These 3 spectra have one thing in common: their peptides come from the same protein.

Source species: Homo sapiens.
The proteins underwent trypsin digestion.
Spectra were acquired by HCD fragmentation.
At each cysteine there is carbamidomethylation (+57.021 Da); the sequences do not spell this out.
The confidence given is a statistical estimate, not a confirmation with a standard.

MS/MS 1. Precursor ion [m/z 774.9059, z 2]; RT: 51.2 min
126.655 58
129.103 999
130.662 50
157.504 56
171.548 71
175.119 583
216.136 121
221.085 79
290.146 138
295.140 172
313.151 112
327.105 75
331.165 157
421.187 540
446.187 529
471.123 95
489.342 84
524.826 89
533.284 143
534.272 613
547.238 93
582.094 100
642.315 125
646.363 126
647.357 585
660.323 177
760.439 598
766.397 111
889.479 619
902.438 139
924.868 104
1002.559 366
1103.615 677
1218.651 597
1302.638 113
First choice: DSKDTLELLLMN(deam)R
Confidence: almost certain
Fragment annotation: y1 175.119, internal-SK 216.136, y2 290.146, b3-H2O 313.151, b3 331.165, y3 421.187, b4 446.187, y4 534.272, b5 547.238, b6-H2O 642.315, y5 647.357, b6 660.323, y6 760.439, precursor-NH3++ 766.397, y7 889.479, b8 902.438, y8 1002.559, y9 1103.615, y10 1218.651

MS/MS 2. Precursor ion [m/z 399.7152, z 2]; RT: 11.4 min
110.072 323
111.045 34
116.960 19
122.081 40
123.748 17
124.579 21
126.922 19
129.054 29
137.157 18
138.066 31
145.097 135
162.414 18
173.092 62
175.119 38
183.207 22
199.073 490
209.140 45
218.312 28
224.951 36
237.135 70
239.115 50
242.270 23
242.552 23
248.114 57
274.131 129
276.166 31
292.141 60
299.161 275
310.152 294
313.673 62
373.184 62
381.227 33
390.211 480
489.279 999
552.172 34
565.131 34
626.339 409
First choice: ATHVNTR
Confidence: almost certain
Fragment annotation: H immonium 110.072, a2 145.097, b2 173.092, y1 175.119, internal-HV-CO 209.140, internal-HV 237.135, internal-TH 239.115, y2 276.166, b3-H2O 292.141, b3 310.152, y5++ 313.673, y3-NH3 373.184, y3 390.211, y4 489.279, y5 626.339

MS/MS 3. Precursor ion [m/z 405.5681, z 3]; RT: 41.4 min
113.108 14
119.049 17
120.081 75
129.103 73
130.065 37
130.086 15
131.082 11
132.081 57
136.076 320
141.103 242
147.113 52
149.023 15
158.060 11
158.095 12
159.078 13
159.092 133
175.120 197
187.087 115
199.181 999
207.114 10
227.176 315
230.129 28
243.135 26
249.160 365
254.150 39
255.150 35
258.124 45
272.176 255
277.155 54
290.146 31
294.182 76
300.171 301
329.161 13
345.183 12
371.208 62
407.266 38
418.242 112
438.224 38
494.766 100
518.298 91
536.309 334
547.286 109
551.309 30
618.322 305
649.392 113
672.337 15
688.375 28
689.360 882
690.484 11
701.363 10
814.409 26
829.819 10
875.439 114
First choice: LLLWAAEKN(deam)R
Confidence: almost certain
Fragment annotation: y1-NH3 158.095, W immonium 159.092, y1 175.120, a2 199.181, b2 227.176, internal-WA-CO 230.129, internal-WA 258.124, internal-LW-CO 272.176, y2 290.146, internal-LW 300.171, internal-WAA 329.161, y6++ 345.183, internal-LWA 371.208, y3 418.242, y7++ 438.224, y8++ 494.766, y4 547.286, y9++ 551.309, y5 618.322, y6-NH3 672.337, y6 689.360, y7 875.439

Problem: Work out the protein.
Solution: Ankyrin repeat domain-containing protein 49 (ANKRD49, Q8WVL7).

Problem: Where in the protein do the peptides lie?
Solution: LLLWAAEKNR (77-86), ATHVNTR (98-104), DSKDTLELLLMNR (186-198).

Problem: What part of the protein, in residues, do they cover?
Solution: In residues: 30 of 239, or 13%.